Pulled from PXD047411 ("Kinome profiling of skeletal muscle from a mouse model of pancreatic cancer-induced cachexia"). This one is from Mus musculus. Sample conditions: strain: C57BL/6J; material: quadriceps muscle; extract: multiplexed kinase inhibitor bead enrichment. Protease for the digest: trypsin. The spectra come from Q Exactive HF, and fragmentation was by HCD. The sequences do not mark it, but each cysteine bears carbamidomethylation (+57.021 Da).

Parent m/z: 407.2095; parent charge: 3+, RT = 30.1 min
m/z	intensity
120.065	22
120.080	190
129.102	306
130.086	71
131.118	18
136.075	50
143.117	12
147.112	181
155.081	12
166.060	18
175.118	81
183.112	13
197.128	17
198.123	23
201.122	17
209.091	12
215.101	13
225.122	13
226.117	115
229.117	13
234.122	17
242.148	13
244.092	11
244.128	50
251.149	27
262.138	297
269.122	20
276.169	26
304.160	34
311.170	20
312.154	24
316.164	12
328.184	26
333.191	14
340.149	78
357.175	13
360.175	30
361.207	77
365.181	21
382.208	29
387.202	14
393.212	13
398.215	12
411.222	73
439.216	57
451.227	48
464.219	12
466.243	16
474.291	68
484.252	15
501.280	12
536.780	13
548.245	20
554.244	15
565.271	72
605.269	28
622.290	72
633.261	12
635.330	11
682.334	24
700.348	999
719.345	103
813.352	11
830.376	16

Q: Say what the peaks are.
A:
y1	175.118
y2	304.160
y3	451.227
y3++	226.117
y4	565.271
y5	622.290
y6	719.345
y6++	360.175
y9++	536.780
b2	276.169
b4	501.280
b6++	328.184
y4-NH3	548.245
y5-NH3	605.269
y7-NH3	830.376
y8-NH3++	464.219
b4-NH3	484.252
int PGN	269.122
imm F	120.080

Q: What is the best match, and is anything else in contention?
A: FKPQPGNFER
Posterior probability: 0.99

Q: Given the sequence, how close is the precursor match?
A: A theoretical m/z of 407.2121 puts the error at -6.5 ppm.

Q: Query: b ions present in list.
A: b2, b4 and b6.

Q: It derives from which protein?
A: Sorting and assembly machinery component 50 homolog (Samm50, Q8BGH2), residues 177 to 186.